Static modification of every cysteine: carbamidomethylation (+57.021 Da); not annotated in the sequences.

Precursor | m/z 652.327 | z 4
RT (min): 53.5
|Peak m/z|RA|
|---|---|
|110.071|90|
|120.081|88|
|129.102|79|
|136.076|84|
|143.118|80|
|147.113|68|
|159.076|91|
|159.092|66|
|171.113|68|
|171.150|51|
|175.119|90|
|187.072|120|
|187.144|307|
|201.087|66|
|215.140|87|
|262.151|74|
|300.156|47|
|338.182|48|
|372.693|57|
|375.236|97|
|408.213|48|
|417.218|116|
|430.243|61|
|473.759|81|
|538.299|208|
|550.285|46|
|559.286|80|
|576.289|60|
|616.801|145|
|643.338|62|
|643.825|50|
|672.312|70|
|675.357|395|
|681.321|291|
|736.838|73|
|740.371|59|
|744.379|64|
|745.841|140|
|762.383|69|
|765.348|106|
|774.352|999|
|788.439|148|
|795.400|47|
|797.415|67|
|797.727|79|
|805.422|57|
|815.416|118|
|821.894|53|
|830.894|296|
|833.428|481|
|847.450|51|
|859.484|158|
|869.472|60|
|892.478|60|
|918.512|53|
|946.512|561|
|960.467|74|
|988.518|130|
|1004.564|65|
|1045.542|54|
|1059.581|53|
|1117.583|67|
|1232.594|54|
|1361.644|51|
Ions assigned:
mz,ion
175.119,y1+
262.151,y2+
375.236,y3+
538.299,y4+
788.439,y6+
859.484,y7+
430.243,y7++
988.518,y8+
559.286,y9++
1232.594,y10+
616.801,y10++
1361.644,y11+
681.321,y11++
745.841,y12++
774.352,y13++
830.894,y14++
576.289,b5+
675.357,b6+
338.182,b6++
762.383,b7+
833.428,b8+
417.218,b8++
946.512,b9+
473.759,b9++
550.285,y9-H2O++
672.312,y11-H2O++
736.838,y12-H2O++
765.348,y13-H2O++
821.894,y14-H2O++
744.379,b7-H2O+
372.693,b7-H2O++
815.416,b8-H2O+
408.213,b8-H2O++
918.512,a9+
143.118,internal-LG-CO
159.076,internal-SA
171.113,internal-LG
187.072,internal-GE
201.087,internal-EA
300.156,internal-LGE
110.071,Imm-H
136.076,Imm-Y
Putative IDs: {"VNHPQVSALLGEEDEEALHYLSR": "99%"}
Mods: none
Intensity explained: 79%
Bond coverage: 17 of 22
Observed mass: 2605.279 Da
Stretches of unproven order: V1-Q5, L18-H19

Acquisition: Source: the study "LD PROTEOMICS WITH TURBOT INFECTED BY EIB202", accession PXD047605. The specimen is from Scophthalmus maximus. Conditions of this sample: material: liver lipid droplets; time: 48 hours post-injection; treatment: PBS injection (control). enzyme=trypsin. Instrument: Q Exactive HF; fragmentation: HCD.